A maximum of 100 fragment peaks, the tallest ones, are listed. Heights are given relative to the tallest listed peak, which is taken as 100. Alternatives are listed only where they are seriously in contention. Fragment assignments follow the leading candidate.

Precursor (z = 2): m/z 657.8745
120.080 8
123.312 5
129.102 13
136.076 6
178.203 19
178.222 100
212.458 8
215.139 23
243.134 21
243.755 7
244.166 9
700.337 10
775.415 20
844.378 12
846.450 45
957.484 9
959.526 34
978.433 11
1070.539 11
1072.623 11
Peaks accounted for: y5 (775.415), y6 (846.450), y7 (959.526), y8 (1072.623), b2 (243.134), y1-H2O (129.102), a2 (215.139)
Likeliest peptide: ELLLAEK(gg)WAK, probability 0.85
PTMs: a diglycine remnant of ubiquitin on K7
Calculated mass: 1313.7343 Da
Precursor mass error: +0.1 ppm
Explained intensity: 44%
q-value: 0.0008
Organism: Homo sapiens
Measured neutral mass: 1313.734 Da

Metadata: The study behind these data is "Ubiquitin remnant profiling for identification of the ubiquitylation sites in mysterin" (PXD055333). The sample was sourced from Homo sapiens. Recorded for this sample: strain: HEK293T; material: cells; genotype: mysterin RZ finger mutant (H4509A) overexpression; extract: K-ε-GG ubiquitin remnant peptide enrichment. For digestion, trypsin was used. Mass spectrometer Orbitrap Fusion Lumos, fragmentation HCD.